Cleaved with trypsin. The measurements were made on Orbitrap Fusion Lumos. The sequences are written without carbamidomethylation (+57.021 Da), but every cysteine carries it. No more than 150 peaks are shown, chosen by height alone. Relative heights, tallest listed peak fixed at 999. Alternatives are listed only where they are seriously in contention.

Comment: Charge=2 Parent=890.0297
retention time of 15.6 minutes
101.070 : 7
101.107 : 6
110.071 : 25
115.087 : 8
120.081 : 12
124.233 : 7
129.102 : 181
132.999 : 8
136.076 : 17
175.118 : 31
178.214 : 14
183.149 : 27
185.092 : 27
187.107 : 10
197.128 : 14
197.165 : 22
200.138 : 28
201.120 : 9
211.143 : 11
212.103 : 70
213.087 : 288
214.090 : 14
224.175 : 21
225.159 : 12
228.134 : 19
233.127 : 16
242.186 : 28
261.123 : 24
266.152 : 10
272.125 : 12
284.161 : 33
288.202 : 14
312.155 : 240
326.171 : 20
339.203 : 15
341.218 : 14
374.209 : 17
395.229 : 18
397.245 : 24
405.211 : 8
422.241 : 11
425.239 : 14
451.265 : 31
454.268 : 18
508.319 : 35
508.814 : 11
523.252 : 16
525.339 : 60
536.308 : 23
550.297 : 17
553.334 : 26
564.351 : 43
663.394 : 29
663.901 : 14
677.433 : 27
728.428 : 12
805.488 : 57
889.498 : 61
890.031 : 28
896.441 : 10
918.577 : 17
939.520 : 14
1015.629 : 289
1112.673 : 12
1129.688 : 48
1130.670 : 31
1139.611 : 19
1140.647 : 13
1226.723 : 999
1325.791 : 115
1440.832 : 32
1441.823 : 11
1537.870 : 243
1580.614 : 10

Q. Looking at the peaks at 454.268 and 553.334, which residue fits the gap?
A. They sit 99.066 apart, and that matches valine (V) (residue mass 99.068).

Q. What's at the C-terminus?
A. R (arginine).

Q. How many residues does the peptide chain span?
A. 15 amino acid residues.

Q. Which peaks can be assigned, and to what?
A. Imm-Q 101.070; a1 101.107; Imm-Y 136.076; y1 175.118; internal LP-28 183.149; internal PD-28 185.092; internal VP 197.128; internal LP 211.143; internal PN 212.103; internal PD 213.087; internal PD isotope 214.090; b2-18 224.175; b2-17 225.159; b2 242.186; y2 288.202; internal PDV 312.155; internal LPD 326.171; internal PLQ 339.203; b7-17^2 374.209; b8-18^2 422.241; internal LPDV 425.239; y3 451.265; b4 454.268; y8^2 508.319; internal PDVPN 523.252; a5 525.339; b5-17 536.308; internal PNPLQ 550.297; b5 553.334; y4 564.351; y11^2 663.394; y11^2 isotope 663.901; y5 677.433; internal PLQILY 728.428; y6 805.488; prec^2 890.031; y7 918.577; y8 1015.629; y10 1226.723; y11 1325.791; y12 1440.832; y12 isotope 1441.823; y13 1537.870

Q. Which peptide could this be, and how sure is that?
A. {"KLPDVPNPLQILYIR": "99%"}

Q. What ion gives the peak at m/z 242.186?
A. The peak at m/z 242.186 is assigned to b2, which represents the first 2 residues (KL), charge 1+.